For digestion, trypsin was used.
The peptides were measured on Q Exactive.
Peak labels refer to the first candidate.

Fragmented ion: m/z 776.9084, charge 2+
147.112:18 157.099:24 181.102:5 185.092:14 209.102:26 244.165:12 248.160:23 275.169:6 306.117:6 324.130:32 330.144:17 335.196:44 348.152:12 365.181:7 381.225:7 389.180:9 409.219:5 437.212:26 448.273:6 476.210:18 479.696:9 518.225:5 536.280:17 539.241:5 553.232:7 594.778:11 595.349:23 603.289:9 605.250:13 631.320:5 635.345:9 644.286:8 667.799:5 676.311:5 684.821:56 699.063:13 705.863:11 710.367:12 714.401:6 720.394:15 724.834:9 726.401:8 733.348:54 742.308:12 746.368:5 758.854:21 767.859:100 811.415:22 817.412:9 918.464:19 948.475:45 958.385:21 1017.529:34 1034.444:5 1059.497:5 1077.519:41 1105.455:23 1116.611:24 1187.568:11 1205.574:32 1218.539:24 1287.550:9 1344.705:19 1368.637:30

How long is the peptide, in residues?
14 residues long.

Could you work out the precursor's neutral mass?
1551.802 Da, obtained as 2 × (m/z − 1.00728).

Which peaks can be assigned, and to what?
y1 (147.112) | y2 (244.165) | y3 (381.225) | y5 (631.320) | y7 (817.412) | y7 2+ (409.219) | y8 (918.464) | y9 (1017.529) | y10 (1116.611) | y12 (1344.705) | b2 (209.102) | b3 (324.130) | b4 (437.212) | b5 (536.280) | b6 (635.345) | b3-H2O (306.117)

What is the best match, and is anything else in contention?
AHDLVVTSVSYHPK, near certain

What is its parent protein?
WD repeat domain-containing protein 83 (At5g64730, A0A654GE44), residues 268 to 281; it is shared, with other genes numbering 2.

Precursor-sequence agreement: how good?
The theoretical m/z is 776.9095, which gives an error of -1.5 ppm.